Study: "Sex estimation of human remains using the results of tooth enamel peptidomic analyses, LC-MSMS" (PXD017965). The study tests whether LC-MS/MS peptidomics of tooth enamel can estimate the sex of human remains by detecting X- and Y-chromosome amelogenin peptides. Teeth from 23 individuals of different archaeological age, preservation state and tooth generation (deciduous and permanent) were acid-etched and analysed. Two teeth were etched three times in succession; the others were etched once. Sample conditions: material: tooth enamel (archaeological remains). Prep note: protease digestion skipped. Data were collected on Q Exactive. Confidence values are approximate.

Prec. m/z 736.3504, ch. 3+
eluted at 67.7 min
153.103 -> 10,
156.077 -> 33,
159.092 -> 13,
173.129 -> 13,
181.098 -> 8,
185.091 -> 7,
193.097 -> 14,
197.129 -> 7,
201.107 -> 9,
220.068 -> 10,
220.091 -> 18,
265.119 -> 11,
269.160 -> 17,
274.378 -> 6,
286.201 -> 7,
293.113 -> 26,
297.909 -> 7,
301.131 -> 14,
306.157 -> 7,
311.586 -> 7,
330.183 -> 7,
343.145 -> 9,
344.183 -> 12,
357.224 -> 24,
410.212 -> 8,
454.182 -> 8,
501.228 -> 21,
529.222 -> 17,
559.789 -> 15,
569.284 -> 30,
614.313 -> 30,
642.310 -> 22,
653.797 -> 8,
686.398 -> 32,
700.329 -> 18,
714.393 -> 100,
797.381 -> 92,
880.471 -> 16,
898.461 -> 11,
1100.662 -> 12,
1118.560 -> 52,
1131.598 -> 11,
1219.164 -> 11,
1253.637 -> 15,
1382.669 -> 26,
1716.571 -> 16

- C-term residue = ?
  Histidine, written H.

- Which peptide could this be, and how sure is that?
  SIRPPYPSYGYEPMGGWLH (99%)

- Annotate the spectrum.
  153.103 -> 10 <unassigned>,
156.077 -> 33 <y1>,
159.092 -> 13 <W immonium>,
173.129 -> 13 <a2>,
181.098 -> 8 <unassigned>,
185.091 -> 7 <PS internal>,
193.097 -> 14 <unassigned>,
197.129 -> 7 <unassigned>,
201.107 -> 9 <unassigned>,
220.068 -> 10 <unassigned>,
220.091 -> 18 <unassigned>,
265.119 -> 11 <YE-CO internal>,
269.160 -> 17 <y2>,
274.378 -> 6 <unassigned>,
286.201 -> 7 <unassigned>,
293.113 -> 26 <YE internal>,
297.909 -> 7 <unassigned>,
301.131 -> 14 <GGW internal>,
306.157 -> 7 <unassigned>,
311.586 -> 7 <unassigned>,
330.183 -> 7 <unassigned>,
343.145 -> 9 <PMGG internal>,
344.183 -> 12 <unassigned>,
357.224 -> 24 <b3>,
410.212 -> 8 <unassigned>,
454.182 -> 8 <unassigned>,
501.228 -> 21 <unassigned>,
529.222 -> 17 <PMGGW internal>,
559.789 -> 15 <b10++>,
569.284 -> 30 <y5>,
614.313 -> 30 <unassigned>,
642.310 -> 22 <PMGGWL internal>,
653.797 -> 8 <unassigned>,
686.398 -> 32 <a6>,
700.329 -> 18 <y6>,
714.393 -> 100 <b6>,
797.381 -> 92 <y7>,
880.471 -> 16 <b8-H2O>,
898.461 -> 11 <b8>,
1100.662 -> 12 <unassigned>,
1118.560 -> 52 <b10>,
1131.598 -> 11 <unassigned>,
1219.164 -> 11 <unassigned>,
1253.637 -> 15 <unassigned>,
1382.669 -> 26 <unassigned>,
1716.571 -> 16 <unassigned>

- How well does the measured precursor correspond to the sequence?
  Theoretical m/z 736.3508; mass error -0.6 ppm.

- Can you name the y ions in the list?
  y1, y2, y5, y6 and y7.

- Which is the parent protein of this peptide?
  Amelogenin, X isoform (AMELX, Q99217), residues 44 to 62.